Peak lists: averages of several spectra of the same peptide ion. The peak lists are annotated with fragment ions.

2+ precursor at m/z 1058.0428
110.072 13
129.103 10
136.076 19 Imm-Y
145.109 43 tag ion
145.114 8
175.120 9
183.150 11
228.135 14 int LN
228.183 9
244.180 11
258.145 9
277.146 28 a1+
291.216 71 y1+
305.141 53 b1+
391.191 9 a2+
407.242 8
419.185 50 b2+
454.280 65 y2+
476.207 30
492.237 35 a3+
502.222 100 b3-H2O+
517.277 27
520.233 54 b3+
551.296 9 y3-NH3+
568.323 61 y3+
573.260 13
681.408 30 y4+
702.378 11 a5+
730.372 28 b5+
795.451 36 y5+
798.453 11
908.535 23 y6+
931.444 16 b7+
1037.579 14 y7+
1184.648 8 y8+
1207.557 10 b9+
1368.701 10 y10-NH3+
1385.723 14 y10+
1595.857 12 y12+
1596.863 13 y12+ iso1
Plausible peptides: {"[+144.1021]-C[+57.0215]NTPISNFELNLNYK[+144.1021]": 0.99}
PTMs: an iTRAQ 4-plex tag on the N-terminus, carbamidomethylation on C1 and an iTRAQ 4-plex tag on K15
Molecular formula: C88[13C]6H147N23[15N]2O28S
Monoisotopic mass: 2114.0710 Da
Bonds covered: 12 of 14

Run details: Species of origin: Plasmodium falciparum. Spectra were acquired by HCD fragmentation.